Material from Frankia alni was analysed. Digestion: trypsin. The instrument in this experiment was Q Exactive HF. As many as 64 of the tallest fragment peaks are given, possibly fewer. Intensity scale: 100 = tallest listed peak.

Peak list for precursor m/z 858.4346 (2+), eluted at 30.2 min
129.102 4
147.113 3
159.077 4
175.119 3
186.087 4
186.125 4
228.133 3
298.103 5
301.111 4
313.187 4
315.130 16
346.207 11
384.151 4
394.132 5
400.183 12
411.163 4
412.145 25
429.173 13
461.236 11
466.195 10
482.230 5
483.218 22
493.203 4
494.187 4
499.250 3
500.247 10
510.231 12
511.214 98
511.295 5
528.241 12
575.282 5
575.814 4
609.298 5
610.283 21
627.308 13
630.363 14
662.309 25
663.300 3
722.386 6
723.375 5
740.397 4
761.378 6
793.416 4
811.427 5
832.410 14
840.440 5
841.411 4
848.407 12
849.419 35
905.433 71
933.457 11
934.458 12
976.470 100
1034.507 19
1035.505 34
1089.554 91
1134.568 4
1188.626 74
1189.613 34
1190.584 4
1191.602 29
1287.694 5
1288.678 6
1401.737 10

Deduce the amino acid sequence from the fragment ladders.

With m/z 858.4346 and charge 2+, the precursor has a neutral mass of 1714.855 Da.

y fragments, read from the C-terminus, starting with one water and one proton (19.018):
y1 147.113: +128.095 = K
y3 346.207: +199.094 = a gap (could be A + Q, in either order)
y4 461.236: +115.029 = D
y5 575.282: +114.046 = N
y6 662.309: +87.027 = S
y7 761.378: +99.069 = V
y8 848.407: +87.029 = S
y9 905.433: +57.026 = G
y10 976.470: +71.037 = A
y11 1089.554: +113.084 = L/I
y12 1188.626: +99.072 = V
y13 1287.694: +99.068 = V
y14 1401.737: +114.043 = N
From the final y ion to the whole peptide (MH+): 314.12 = a gap (could be Q + W, in either order)

b-ion ladder, read starting at the N-terminus, from a single proton (1.007):
b2 186.087: +185.080 = a gap (could be A + N, or G + Q, in either order)
b3 315.130: +129.043 = E
b4 429.173: +114.043 = N
b5 528.241: +99.068 = V
b6 627.308: +99.067 = V
b7 740.397: +113.089 = L/I
b8 811.427: +71.030 = A

That gives [gap 185.080]ENVVLAGSVSND[gap 199.094]K; these steps do not settle the rest. Leu and Ile weigh the same, so both are written L.

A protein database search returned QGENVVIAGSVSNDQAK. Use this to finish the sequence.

Gap 185.080 -> QG (185.080)
Gap 199.094 -> QA (199.096)
Whole peptide: calculated 1714.849 Da, measured 1714.855.

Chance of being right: 99%
Peak labels:
- 976.470: y10
- 511.214: b5-17
- 1089.554: y11
- 1188.626: y12
- 905.433: y9
- 849.419: parent-18^2+
- 662.309: y6
- 412.145: b4-17
- 610.283: b6-17
- 315.130: b3
- 429.173: b4
- 627.308: b6
- 400.183: GENV internal
- 848.407: y8
- 528.241: b5
- 510.231: b5-18
- 461.236: y4
- 346.207: y3
- 1401.737: y14
- 500.247: a5
- 761.378: y7
- 722.386: b7-18
- 575.282: y5
- 298.103: b3-17
- 1287.694: y13
- 723.375: b7-17
- 609.298: b6-18
- 811.427: b8
- 129.102: y1-18
- 313.187: NVV internal
- 411.163: b4-18
- 740.397: b7
- 793.416: b8-18
- 186.087: b2
- 147.113: y1